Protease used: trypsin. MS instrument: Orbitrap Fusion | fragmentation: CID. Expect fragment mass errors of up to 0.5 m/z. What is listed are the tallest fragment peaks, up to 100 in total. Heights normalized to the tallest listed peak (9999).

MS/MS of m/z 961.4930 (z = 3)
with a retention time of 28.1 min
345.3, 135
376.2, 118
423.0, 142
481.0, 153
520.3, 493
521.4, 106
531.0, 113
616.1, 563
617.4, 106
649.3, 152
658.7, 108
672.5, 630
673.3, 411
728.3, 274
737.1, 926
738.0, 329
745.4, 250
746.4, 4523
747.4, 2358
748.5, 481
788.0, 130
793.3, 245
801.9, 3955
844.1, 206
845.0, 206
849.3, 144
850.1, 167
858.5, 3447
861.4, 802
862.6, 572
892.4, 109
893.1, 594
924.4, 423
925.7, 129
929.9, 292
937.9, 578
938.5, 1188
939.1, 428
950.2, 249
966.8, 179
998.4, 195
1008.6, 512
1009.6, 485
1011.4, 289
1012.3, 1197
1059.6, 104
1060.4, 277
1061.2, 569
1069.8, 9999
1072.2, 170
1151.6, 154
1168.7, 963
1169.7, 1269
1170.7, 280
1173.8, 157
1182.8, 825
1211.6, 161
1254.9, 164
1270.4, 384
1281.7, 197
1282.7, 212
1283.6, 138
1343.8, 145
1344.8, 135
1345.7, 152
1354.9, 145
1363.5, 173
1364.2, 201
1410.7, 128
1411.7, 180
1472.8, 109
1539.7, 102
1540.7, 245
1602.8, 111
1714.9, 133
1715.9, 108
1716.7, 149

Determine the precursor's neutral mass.
The value is 2881.457 Da, the product of (m/z − 1.00728) and 3.

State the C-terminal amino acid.
That is lysine (K).

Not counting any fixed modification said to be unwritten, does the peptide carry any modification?
Yes. The peptide carries the following: a TMT 6/10/11-plex tag on the N-terminus, a TMT 6/10/11-plex tag on K2, carbamidomethylation on C12 and a TMT 6/10/11-plex tag on K19.

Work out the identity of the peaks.
y_3 520.3 | y_5 746.4 | y_6 861.4 | y_7 1008.6 | y_8 1168.7 | y_11 1539.7 | b_7^2+ 616.1 | b_8^2+ 672.5 | b_9 1472.8 | b_9^2+ 737.1 | b_10^2+ 801.9 | b_11 1714.9 | b_12^2+ 937.9 | b_13^2+ 1011.4 | y_3 isotope 521.4 | y_5 isotope 747.4 | y_6 isotope 862.6 | b_11 isotope 1715.9

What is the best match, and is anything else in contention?
- [+229.1629]-DK[+229.1629]EEVNGIEEIC[+57.0215]FDPEGSK[+229.1629], 99%

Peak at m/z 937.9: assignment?
m/z 937.9 is identified as b_12^2+, representing the first 12 residues (DKEEVNGIEEIC), charge 2+.

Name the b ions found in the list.
b7, b8, b9, b10, b11, b12 and b13.

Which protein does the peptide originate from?
Activating transcription factor 7-interacting protein 1 (ATF7IP, Q6VMQ6), residues 67 to 85.